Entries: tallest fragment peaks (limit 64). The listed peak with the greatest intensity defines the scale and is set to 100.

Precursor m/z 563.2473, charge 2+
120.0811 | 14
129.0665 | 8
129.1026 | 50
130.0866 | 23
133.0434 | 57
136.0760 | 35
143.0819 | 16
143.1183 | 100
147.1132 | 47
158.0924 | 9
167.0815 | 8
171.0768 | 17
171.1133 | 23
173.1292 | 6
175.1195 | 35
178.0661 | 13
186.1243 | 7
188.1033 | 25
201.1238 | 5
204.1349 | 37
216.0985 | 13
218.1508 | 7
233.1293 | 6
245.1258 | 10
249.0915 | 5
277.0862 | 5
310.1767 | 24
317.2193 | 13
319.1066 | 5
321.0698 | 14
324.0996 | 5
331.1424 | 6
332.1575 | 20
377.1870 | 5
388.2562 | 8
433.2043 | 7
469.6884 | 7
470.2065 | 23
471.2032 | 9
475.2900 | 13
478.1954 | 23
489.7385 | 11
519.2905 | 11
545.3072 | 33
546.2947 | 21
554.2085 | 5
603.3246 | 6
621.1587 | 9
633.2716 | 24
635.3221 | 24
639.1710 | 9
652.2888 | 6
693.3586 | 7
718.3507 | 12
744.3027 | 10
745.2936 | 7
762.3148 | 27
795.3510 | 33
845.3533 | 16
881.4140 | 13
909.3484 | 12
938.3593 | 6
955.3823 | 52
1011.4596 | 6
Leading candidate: AVC[+57.0215]C[+57.0215]C[+57.0215]SALGK
Probability correct: 99%
Also possible: none close
Calculated monoisotopic mass: 1124.4777 Da; Precursor error: +2.1 ppm; Bond coverage: 8 of 9; Stretches of unproven order: A1-V2
What each peak is: y1-H2O 129.1026, y1-NH3 130.0866, imm(C(cam)) 133.0434, a2 143.1183, y1 147.1132, b2 171.1133, y2-H2O 186.1243, y2 204.1349, y3 317.2193, internal C[+57.0215]SA 319.1066, b3 331.1424, y4 388.2562, y5 475.2900, y8(2+) 478.1954, y6 635.3221, y7 795.3510, y8-NH3 938.3593, y8 955.3823
Probable co-eluting peptide: NTM[+15.9949]EYC[+57.0215]YK, 2+, precursor 562.72. Ions: b2 216.0985, y2 310.1767, y3 470.2065, y4 633.2716, y5 762.3148, y6 909.3484

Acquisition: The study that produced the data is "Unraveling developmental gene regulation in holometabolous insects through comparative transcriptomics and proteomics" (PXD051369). The sample was taken from Bombyx mori. Experimental condition: material: whole animal; time: pupa, day 3 post-pupation; stage: pupa. Protease used: trypsin. Mass spectrometer Orbitrap Exploris 480, fragmentation HCD.